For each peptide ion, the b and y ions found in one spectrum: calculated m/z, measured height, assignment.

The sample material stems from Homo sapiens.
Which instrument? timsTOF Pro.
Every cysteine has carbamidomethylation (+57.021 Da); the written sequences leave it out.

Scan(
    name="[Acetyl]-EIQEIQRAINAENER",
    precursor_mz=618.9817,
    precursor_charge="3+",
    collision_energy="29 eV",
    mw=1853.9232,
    mz_values=np.array([470.248,618.284,619.330,657.350,721.871,842.442,916.448,939.489,1123.611]),
    intensity_values=np.array([69,74,100,45,96,35,79,35,72]),
    ion=["b7++","y5","b10++","y11++","y12++","y14++","y8","b7","b9"]
)

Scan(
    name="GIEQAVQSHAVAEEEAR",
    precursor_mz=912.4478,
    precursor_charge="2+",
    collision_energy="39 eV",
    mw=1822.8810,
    mz_values=np.array([375.199,499.251,633.284,704.321,803.389,813.410,874.427,950.469,1011.485,1021.506,1098.517]),
    intensity_values=np.array([86,80,43,100,61,61,28,60,39,69,49]),
    ion=["y3","b5","y5","y6","y7","b8","y8","b9","y9","b10","y10"]
)

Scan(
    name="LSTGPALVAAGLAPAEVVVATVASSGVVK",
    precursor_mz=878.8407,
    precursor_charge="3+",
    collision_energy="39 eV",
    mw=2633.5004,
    mz_values=np.array([359.193,402.271,489.303,527.282,576.335,640.366,647.372,672.890,739.435,746.441,756.935,792.454,810.472,847.488,877.507,881.509,918.525,938.531,1017.594,1051.615,1116.662,1122.652,1215.731,1419.784,1512.863]),
    intensity_values=np.array([29,37,36,47,22,13,37,17,20,35,100,27,36,68,59,37,49,26,47,19,15,33,16,3,26]),
    ion=["b4","y4","y5","b6","y6","b7","y7","y14++","b8","y8","y16++","y17++","b9","y9","y19++","b10","y10","b11","y11","b12","y12","b13","y13","b16","y16"]
)

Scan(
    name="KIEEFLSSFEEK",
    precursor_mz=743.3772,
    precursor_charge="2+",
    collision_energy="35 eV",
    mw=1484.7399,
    mz_values=np.array([371.229,500.271,552.266,639.298,647.340,726.330,760.424,839.415,847.456,986.483,1115.526,1210.599,1244.568,1357.652]),
    intensity_values=np.array([62,15,59,34,64,100,49,51,78,58,49,6,50,31]),
    ion=["b3","b4","y4","y5","b5","y6","b6","y7","b7","y8","y9","b10","y10","y11"]
)

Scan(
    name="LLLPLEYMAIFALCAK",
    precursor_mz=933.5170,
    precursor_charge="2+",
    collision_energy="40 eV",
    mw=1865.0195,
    mz_values=np.array([218.150,340.259,378.181,491.265,550.396,562.302,679.439,709.370,822.454,893.491,973.543,1024.532,1044.580,1187.595,1316.638,1429.722,1526.775]),
    intensity_values=np.array([81,71,70,73,100,68,73,98,88,56,9,75,40,31,63,7,48]),
    ion=["y2","b3","y3","y4","b5","y5","b6","y6","y7","y8","b8","y9","b9","y10","y11","y12","y13"]
)

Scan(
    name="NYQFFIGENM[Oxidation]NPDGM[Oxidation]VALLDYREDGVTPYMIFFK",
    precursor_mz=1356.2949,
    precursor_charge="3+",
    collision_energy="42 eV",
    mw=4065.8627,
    mz_values=np.array([406.172,553.241,700.309,813.393,940.948,945.490,1046.538,1089.551,1113.500,1375.615]),
    intensity_values=np.array([100,60,46,49,93,61,15,52,59,69]),
    ion=["b3","b4","b5","b6","y15++","y7","y8","y18++","b9","b23++"]
)